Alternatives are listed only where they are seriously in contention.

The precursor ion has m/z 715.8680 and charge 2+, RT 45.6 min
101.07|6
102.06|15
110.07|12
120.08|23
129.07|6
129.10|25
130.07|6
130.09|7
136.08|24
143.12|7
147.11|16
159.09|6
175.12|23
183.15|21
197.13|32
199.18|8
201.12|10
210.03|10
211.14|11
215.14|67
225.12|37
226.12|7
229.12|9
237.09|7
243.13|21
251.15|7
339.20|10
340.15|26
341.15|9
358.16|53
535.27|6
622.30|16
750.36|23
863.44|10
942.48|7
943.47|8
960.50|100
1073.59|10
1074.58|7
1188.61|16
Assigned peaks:
175.12  y1 +R
535.27  y4 +SLC[+57.0215]
622.30  y5 +S
750.36  y6 +Q
863.44  y7 +I
960.50  y8 +P
1073.59  y9 +L
1188.61  y10 +D
243.13  b2 +[+42.0106]-SI
358.16  b3 +D
942.48  y8-18
943.47  y8-17
225.12  b2-18
340.15  b3-18
102.06  a1
215.14  a2
183.15  int(LP-28)
201.12  int(SL)
211.14  int(LP)
229.12  int(ID)
339.20  int(PIQ)
101.07  immonium Q
Peptide: [+42.0106]-SIDLPIQSSLC[+57.0215]R
Posterior probability: 99%
Modified residues: acetylation on the N-terminus and carbamidomethylation on C11 | Theoretical neutral mass: 1429.7235 Da | Error: -1.4 ppm | Matched intensity: 70% | Bond coverage: 8 of 11 | Observed mass: 1429.721 Da | Order not shown by the fragments: S1-I2, S9-C11

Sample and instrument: The biological material was derived from Homo sapiens. Recorded for this sample: material: ejaculated spermatozoa. Digestion of the proteins employed trypsin. Fragment ions were generated by HCD.